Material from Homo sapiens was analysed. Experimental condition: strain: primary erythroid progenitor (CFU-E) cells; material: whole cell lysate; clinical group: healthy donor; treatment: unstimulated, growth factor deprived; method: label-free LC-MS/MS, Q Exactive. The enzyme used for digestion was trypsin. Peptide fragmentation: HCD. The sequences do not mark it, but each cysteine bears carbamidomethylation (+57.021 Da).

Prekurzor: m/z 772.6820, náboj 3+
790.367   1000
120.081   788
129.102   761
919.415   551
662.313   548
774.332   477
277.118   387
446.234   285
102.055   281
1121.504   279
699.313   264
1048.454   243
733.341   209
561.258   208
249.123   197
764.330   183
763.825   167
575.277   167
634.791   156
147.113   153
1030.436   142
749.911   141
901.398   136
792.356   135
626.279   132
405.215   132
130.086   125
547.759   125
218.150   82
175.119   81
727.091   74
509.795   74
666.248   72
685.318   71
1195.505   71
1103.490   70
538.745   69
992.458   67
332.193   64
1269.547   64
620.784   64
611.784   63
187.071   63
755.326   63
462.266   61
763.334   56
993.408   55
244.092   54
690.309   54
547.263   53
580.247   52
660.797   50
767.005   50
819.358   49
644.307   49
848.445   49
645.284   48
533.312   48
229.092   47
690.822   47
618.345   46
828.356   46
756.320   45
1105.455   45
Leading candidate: KFEKTEDGGEFEEGASENNAK [0.99]
Modifications: none
Elemental formula: C97H146N26O40
Monoisotopic mass: 2315.0190 Da
Share of listed intensity explained: 81%
From protein: 17S U2 SnRNP complex component HTATSF1 (HTATSF1, O43719)
Position in protein: 430-450
Protein's organism: Homo sapiens
Order taken from the database: K1-E3, T5-G9
Peak labels: y1 (147.113) | y2 (218.150) | y3 (332.193) | y4 (446.234) | y5 (575.277) | y6 (662.313) | y7 (733.341) | y8 (790.367) | y9 (919.415) | y10 (1048.454) | y11 (1195.505) | b3 (405.215) | b4 (533.312) | b9 (992.458) | b10 (1121.504) | b10²⁺ (561.258) | b11²⁺ (634.791) | b12²⁺ (699.313) | b13²⁺ (763.825) | b14²⁺ (792.356) | y1-H2O (129.102) | y1-NH3 (130.086) | y6-H2O (644.307) | y6-NH3 (645.284) | y9-H2O (901.398) | y10-H2O (1030.436) | b10-H2O (1103.490) | b11-NH3²⁺ (626.279) | b12-H2O²⁺ (690.309) | b13-NH3²⁺ (755.326) | b15-NH3²⁺ (819.358) | prec-NH3³⁺ (767.005) | internal GE (187.071) | internal NN (229.092) | internal EN (244.092) | internal FE-CO (249.123) | internal FE (277.118) | imm. E (102.055) | imm. F (120.081) | b13²⁺ isotope (764.330)